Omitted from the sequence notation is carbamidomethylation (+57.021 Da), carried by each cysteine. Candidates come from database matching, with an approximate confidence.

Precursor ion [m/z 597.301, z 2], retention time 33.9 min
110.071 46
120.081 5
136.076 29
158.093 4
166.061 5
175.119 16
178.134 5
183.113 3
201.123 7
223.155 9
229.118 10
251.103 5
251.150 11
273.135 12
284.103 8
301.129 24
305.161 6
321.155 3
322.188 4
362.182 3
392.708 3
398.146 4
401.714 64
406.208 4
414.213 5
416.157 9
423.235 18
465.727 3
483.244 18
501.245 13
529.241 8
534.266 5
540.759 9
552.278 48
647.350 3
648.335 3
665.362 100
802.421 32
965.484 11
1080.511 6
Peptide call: LDYHLETFR, probability 99%
Molecular formula: C55H80N14O16; Precursor neutral mass: 1192.587 Da; Order not fixed by the main ion series: none
Assignments:
175.119	y1
322.188	y2
423.235	y3
552.278	y4
665.362	y5
802.421	y6
401.714	y6 2+
965.484	y7
483.244	y7 2+
1080.511	y8
540.759	y8 2+
229.118	b2
529.241	b4
158.093	y1-NH3
305.161	y2-NH3
406.208	y3-NH3
534.266	y4-H2O
647.350	y5-H2O
648.335	y5-NH3
392.708	y6-H2O 2+
501.245	b8-H2O 2+
201.123	a2
223.155	internal HL-CO
251.150	internal HL
273.135	internal YH-CO
301.129	internal YH
414.213	internal YHL
416.157	internal DYH
110.071	imm(H)
120.081	imm(F)
136.076	imm(Y)

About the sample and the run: Sample details: run type: standard. Fragmentation technique: HCD. Source: synthetic peptides.